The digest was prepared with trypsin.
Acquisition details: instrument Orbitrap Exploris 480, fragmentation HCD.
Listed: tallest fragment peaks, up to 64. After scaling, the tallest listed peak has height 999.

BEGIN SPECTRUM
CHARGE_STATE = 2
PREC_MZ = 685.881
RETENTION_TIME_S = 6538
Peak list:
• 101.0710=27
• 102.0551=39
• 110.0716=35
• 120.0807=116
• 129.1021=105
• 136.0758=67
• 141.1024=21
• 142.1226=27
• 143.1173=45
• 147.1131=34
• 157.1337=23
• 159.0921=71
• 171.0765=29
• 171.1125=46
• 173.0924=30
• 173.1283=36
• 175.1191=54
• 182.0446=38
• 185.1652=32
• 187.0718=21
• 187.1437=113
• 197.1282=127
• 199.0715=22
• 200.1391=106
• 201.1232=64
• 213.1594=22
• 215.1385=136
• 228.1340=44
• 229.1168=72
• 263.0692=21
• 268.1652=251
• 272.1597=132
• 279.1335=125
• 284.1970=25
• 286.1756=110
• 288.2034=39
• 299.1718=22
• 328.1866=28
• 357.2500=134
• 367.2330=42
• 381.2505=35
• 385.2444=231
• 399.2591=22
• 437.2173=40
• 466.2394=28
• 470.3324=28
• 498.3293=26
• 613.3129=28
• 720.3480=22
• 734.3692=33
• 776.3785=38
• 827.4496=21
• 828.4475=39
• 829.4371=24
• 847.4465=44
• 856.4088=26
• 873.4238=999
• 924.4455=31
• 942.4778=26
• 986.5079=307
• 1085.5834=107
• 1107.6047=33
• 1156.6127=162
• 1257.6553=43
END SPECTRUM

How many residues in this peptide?
Length: 12 residues.

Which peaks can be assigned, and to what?
175.12 (y(1)), 466.24 (y(4)), 613.31 (y(5)), 776.38 (y(6)), 873.42 (y(7)), 437.22 (y(7)++), 986.51 (y(8)), 1085.58 (y(9)), 1156.61 (y(10)), 1257.66 (y(11)), 215.14 (b(2)), 286.18 (b(3)), 385.24 (b(4)), 498.33 (b(5)), 856.41 (y(7)-NH3), 197.13 (b(2)-H2O), 268.17 (b(3)-H2O), 367.23 (b(4)-H2O), 187.14 (a(2)), 357.25 (a(4)), 470.33 (a(5)), 143.12 (int. AV-CO), 171.11 (int. AV), 173.09 (int. TA), 185.17 (int. VL-CO), 213.16 (int. VL), 272.16 (int. TAV), 284.20 (int. AVL), 381.25 (int. AVLP), 120.08 (imm(F)), 136.08 (imm(Y))

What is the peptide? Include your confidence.
- ITAVLPYFGYAR 0.98

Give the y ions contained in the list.
y1, y4, y5, y6, y7, y8, y9, y10 and y11.

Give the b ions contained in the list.
b2, b3, b4 and b5.

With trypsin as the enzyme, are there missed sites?
It has none.